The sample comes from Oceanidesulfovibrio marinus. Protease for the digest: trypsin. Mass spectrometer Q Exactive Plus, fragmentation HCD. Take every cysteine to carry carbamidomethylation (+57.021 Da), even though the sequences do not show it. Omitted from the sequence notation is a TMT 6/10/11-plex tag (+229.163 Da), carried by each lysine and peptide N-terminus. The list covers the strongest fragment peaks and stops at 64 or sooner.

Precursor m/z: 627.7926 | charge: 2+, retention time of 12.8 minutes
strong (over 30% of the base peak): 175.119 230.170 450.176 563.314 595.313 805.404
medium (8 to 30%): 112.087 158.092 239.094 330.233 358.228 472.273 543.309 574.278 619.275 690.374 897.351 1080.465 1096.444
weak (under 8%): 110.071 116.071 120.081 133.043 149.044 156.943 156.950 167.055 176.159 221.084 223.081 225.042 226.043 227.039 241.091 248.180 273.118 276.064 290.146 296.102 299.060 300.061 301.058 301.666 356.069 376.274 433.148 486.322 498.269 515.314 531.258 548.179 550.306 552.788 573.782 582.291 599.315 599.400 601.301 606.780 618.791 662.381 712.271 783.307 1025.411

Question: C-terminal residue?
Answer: Arginine, symbol R.

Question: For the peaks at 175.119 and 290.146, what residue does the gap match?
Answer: The peaks are 115.027 apart, matching aspartate (D) with residue mass 115.027.

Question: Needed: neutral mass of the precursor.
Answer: Mass (neutral) 1253.571 Da, computed as (m/z − 1.00728) × 2.

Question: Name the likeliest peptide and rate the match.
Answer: QNAFDCDR (almost certain)

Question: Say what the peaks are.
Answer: {"175.119": "y1", "450.176": "y3", "805.404": "b5", "230.170": "cleaved tag", "358.228": "b1", "1080.465": "b7", "619.275": "parent-NH3²⁺", "543.309": "b3", "690.374": "b4", "897.351": "y7", "112.087": "R-NH3 immonium", "330.233": "a1", "158.092": "y1-NH3", "472.273": "b2", "273.118": "y2-NH3", "433.148": "y3-NH3", "276.064": "internal-DC", "120.081": "F immonium", "548.179": "y4-NH3", "133.043": "C(cam) immonium", "515.314": "a3", "783.307": "y6", "712.271": "y5", "662.381": "a4", "290.146": "y2"}